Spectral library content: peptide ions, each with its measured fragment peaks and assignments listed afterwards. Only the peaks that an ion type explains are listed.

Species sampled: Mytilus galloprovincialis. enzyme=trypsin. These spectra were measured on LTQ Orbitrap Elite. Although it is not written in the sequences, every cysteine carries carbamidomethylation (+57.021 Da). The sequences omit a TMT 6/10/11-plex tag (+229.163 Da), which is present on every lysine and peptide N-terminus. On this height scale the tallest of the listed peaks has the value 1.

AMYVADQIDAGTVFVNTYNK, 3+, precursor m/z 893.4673
120.081 : 0.319 imm(F)
136.076 : 0.135 imm(Y)
230.170 : 0.909 whole tag
244.093 : 0.186 int. DAG
301.208 : 0.217 b1
376.276 : 0.254 y1
432.249 : 0.247 b2
490.319 : 0.415 y2
567.316 : 0.169 a3
595.312 : 1.000 b3
653.382 : 0.281 y3
694.380 : 0.925 b4
754.426 : 0.164 y4
765.416 : 0.707 b5
868.473 : 0.237 y5
880.441 : 0.689 b6
967.546 : 0.137 y6
1008.503 : 0.480 b7
1236.610 : 0.135 b9
How sure: 0.99

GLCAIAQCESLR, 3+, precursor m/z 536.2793
101.069 : 0.064 imm(Q)
133.043 : 0.175 imm(C(cam))
158.092 : 0.063 y1-NH3
175.119 : 0.284 y1
200.103 : 0.084 int. AQ
230.170 : 0.171 whole tag
262.085 : 0.051 int. CE-CO
271.176 : 0.056 y2-NH3
272.070 : 0.084 int. CE-H2O
287.192 : 0.149 b1
288.204 : 0.042 y2
290.081 : 0.095 int. CE
358.208 : 0.036 y3-NH3
359.102 : 0.057 int. CES-H2O
360.134 : 0.028 int. AQC
372.281 : 0.179 a2
375.235 : 0.156 y3
377.112 : 0.096 int. CES
400.276 : 0.452 b2
486.267 : 0.034 y4-H2O
504.278 : 0.144 y4
532.311 : 0.317 a3
560.306 : 1.000 b3
603.349 : 0.495 a4
631.344 : 0.838 b4
647.282 : 0.039 y5-NH3
664.309 : 0.334 y5
716.431 : 0.087 a5
744.428 : 0.153 b5
774.353 : 0.072 y6-H2O
775.340 : 0.146 y6-NH3
792.367 : 0.235 y6
815.467 : 0.052 b6
846.378 : 0.039 y7-NH3
863.404 : 0.460 y7
976.486 : 0.036 y8
How sure: 0.99

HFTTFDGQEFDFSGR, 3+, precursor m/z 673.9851
102.055 : 0.047 imm(E)
110.071 : 1.000 imm(H)
112.087 : 0.051 imm(R-NH3)
120.081 : 0.411 imm(F)
175.119 : 0.427 y1
215.115 : 0.065 y2-NH3
230.170 : 0.799 whole tag
232.141 : 0.047 y2
302.147 : 0.071 y3-NH3
319.173 : 0.073 y3
466.241 : 0.465 y4
581.270 : 0.157 y5
728.336 : 0.212 y6
839.369 : 0.045 y7-H2O
857.377 : 0.083 y7
968.407 : 0.054 y8-NH3
1042.456 : 0.143 y9
How sure: 0.99